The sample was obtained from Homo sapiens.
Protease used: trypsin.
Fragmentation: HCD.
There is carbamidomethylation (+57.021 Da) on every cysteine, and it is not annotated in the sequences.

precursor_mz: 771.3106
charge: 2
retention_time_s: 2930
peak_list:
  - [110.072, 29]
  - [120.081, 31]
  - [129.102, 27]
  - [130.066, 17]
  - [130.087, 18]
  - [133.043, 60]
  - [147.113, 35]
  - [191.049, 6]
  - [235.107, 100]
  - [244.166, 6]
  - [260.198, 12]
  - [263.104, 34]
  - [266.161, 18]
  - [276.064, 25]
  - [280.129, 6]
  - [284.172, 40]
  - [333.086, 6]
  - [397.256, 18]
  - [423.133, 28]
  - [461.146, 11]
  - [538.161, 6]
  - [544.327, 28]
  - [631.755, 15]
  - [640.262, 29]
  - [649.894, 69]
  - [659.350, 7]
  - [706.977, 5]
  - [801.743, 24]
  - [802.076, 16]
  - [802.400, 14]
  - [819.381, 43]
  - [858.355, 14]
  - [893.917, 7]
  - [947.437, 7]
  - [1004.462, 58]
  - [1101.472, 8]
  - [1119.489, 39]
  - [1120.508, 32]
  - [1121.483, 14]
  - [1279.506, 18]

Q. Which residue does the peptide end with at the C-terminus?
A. Lysine, K.

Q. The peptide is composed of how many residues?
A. It has 12 residues.

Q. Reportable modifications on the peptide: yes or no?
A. No, nothing to report.

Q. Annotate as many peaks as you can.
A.
ion	m/z
y(1) +K	147.113
y(2) +H	284.172
y(3) +L	397.256
y(4) +F	544.327
y(5) +D	659.350
y(6) +C	819.381
y(7) +Q	947.437
y(8) +G	1004.462
y(9) +D	1119.489
y(10) 2+ +C	640.262
b(2) +DF	263.104
b(3) +C	423.133
b(4) +D	538.161
y(1)-H2O	129.102
y(1)-NH3	130.087
y(2)-H2O	266.161
y(9)-H2O	1101.472
y(10)-NH3 2+	631.755
a(2)	235.107
CD internal	276.064
CDG internal	333.086
CDGQ internal	461.146
imm(H)	110.072
imm(F)	120.081
imm(C(cam))	133.043

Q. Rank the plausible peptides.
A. DFCDGQCDFLHK [near certain, 99%]

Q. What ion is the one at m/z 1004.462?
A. It is y(8) at m/z 1004.462: the last 8 residues (GQCDFLHK), charge 1+.